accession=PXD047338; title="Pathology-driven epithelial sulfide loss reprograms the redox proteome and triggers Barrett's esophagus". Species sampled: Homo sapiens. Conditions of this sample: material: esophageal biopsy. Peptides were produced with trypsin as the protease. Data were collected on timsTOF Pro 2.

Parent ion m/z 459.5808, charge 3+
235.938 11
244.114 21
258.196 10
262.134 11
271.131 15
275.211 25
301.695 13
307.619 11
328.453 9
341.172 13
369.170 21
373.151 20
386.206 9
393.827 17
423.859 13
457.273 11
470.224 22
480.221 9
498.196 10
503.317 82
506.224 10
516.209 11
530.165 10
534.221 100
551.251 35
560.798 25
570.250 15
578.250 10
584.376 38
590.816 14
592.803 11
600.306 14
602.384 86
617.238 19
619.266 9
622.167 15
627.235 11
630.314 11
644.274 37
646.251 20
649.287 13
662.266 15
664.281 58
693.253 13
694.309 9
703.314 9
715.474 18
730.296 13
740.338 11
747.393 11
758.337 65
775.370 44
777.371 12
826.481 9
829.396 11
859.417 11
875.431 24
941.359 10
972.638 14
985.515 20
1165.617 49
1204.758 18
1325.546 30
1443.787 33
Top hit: KEM[Oxidation]EQLVLDKK 90%
Modifications: oxidation on M3 | Theoretical neutral mass: 1375.7381 Da | Precursor error: -12.7 ppm | Cleavages seen: 5 of 10 | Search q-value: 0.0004 | Protein's organism: Homo sapiens | Measured neutral mass: 1375.721 Da | Order not fixed by the main ion series: K1-E4, L8-D9
Peak assignments:
235.938 11 ?
244.114 21 ?
258.196 10 ?
262.134 11 ?
271.131 15 ?
275.211 25 y2
301.695 13 y5++
307.619 11 ?
328.453 9 ?
341.172 13 ?
369.170 21 ?
373.151 20 ?
386.206 9 ?
393.827 17 ?
423.859 13 ?
457.273 11 ?
470.224 22 b4-CH4SO
480.221 9 ?
498.196 10 ?
503.317 82 y4
506.224 10 a4
516.209 11 b4-H2O
530.165 10 ?
534.221 100 b4
551.251 35 ?
560.798 25 ?
570.250 15 ?
578.250 10 ?
584.376 38 y5-H2O
590.816 14 ?
592.803 11 ?
600.306 14 ?
602.384 86 y5
617.238 19 ?
619.266 9 ?
622.167 15 ?
627.235 11 ?
630.314 11 ?
644.274 37 b5-H2O
646.251 20 ?
649.287 13 ?
662.266 15 ?
664.281 58 ?
693.253 13 ?
694.309 9 ?
703.314 9 ?
715.474 18 y6
730.296 13 ?
740.338 11 ?
747.393 11 ?
758.337 65 b6-NH3
775.370 44 b6
777.371 12 ?
826.481 9 ?
829.396 11 ?
859.417 11 ?
875.431 24 ?
941.359 10 ?
972.638 14 ?
985.515 20 ?
1165.617 49 ?
1204.758 18 ?
1325.546 30 ?
1443.787 33 ?